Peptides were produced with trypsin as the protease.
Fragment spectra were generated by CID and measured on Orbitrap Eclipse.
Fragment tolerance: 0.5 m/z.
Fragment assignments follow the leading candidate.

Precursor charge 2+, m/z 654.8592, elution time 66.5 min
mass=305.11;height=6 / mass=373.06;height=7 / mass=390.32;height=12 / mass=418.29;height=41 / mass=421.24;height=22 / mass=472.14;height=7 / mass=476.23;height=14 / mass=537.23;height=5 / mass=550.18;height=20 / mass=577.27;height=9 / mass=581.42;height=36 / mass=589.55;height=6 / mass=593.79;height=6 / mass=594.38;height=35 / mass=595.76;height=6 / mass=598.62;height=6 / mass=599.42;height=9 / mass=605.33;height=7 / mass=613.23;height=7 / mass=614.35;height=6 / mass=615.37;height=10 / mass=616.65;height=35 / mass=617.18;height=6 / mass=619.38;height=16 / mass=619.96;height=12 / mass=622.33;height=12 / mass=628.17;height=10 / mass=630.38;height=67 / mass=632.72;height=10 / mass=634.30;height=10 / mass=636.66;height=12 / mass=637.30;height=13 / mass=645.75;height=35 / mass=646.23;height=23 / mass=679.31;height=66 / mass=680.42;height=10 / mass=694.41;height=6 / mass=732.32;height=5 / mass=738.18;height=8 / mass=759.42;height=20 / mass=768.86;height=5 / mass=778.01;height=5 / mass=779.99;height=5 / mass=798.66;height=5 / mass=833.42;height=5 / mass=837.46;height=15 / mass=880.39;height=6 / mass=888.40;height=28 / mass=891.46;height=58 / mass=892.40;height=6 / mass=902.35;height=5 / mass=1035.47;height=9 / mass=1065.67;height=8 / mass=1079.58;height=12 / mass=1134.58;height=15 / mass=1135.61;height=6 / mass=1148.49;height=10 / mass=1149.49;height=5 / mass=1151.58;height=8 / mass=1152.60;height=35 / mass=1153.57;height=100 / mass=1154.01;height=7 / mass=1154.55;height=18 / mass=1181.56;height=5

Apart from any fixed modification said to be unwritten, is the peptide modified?
Yes: a TMTpro tag on the N-terminus.

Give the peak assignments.
y(3) +FVR = 421.24, y(4) +E = 550.18, y(5) +E = 679.31, y(7) +PD = 891.46, b(1) +(tmtpro)-L = 418.29, b(3) +PD = 630.38, b(4) +E = 759.42, b(5) +E = 888.40, b(6) +F = 1035.47, b(7) +V = 1134.58, a(1) = 390.32, parent-18^2 = 645.75, y(5) isotope = 680.42, y(7) isotope = 892.40, b(7) isotope = 1135.61

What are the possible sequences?
(tmtpro)-LPDEEFVR (secure, 99%)

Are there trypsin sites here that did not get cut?
There are none.

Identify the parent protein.
Methyltransferase, FkbM family domain protein (KY5_0011c, A0A291Q0B1), residues 296 to 303.

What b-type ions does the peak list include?
b1, b3, b4, b5, b6 and b7.

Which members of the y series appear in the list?
y3, y4, y5 and y7.